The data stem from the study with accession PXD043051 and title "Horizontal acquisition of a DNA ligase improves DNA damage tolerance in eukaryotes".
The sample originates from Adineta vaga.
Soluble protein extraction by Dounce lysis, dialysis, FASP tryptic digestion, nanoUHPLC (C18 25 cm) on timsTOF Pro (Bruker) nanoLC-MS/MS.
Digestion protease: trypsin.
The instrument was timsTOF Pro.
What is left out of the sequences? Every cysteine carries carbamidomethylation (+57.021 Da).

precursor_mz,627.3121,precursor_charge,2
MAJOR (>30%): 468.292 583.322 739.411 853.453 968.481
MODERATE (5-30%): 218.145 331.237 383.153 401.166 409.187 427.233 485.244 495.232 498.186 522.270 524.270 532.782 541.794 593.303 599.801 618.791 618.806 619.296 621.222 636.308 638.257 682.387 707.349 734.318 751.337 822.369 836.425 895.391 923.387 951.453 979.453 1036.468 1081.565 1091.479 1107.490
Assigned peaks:
331.237: y3
468.292: y4
583.322: y5
682.387: y6
739.411: y7
853.453: y8
427.233: y8 2+
968.481: y9
1081.565: y10
401.166: b4
923.387: b9
1036.468: b10
1107.490: b11
836.425: y8-NH3
951.453: y9-NH3
532.782: y10-NH3 2+
383.153: b4-H2O
498.186: b5-NH3
895.391: a9
618.791: parent-NH3 2+
409.187: internal-GVDH
Peptide call: GDLDNGVDHLAK (prob. 99%)
Elemental formula: C52H84N16O20; Calculated mass: 1252.6048 Da; Cleavages seen: 10 of 11; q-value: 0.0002; Neutral mass: 1252.610 Da